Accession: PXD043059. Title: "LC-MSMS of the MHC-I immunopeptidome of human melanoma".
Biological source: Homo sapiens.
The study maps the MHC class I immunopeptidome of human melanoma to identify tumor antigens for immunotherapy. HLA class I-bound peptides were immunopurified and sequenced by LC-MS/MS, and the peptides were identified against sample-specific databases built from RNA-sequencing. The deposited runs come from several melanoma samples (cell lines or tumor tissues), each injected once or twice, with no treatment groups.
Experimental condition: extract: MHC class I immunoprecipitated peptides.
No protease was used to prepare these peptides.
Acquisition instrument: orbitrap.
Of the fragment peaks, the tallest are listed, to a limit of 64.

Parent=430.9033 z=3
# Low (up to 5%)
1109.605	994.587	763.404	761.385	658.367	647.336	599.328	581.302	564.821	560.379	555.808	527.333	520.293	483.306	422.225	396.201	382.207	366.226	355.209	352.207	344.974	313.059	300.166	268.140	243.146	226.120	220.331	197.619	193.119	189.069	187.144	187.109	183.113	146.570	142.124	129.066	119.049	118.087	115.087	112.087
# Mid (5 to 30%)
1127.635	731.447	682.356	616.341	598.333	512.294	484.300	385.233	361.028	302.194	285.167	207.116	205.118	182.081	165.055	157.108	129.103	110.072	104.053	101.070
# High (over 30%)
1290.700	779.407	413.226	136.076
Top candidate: RQQVPTRKDY
Confidence: 0.99
Competing matches: nothing close
PTMs: none | Chemical formula: C55H91N19O17 | Mass error: +3.1 ppm | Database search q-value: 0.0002 | Source protein: Translation initiation factor eIF2B subunit delta (EIF2B4, Q9UI10) | Protein positions: 164-173 | Protein's organism: Homo sapiens | Measured neutral mass: 1289.688 Da
Ions assigned: imm(Q) (101.07) | imm(R-NH3) (112.09) | imm(Y) (136.08) | y1 (182.08) | b3++ (207.12) | b2-NH3 (268.14) | b2 (285.17) | int PTR (355.21) | a3 (385.23) | b3-NH3 (396.20) | b3 (413.23) | int PTRK (483.31) | a4 (484.30) | b4 (512.29) | y4 (581.30) | int PTRKD (598.33) | y5 (682.36) | y6 (779.41) | b8 (994.59) | b9 (1109.61) | p (1290.70)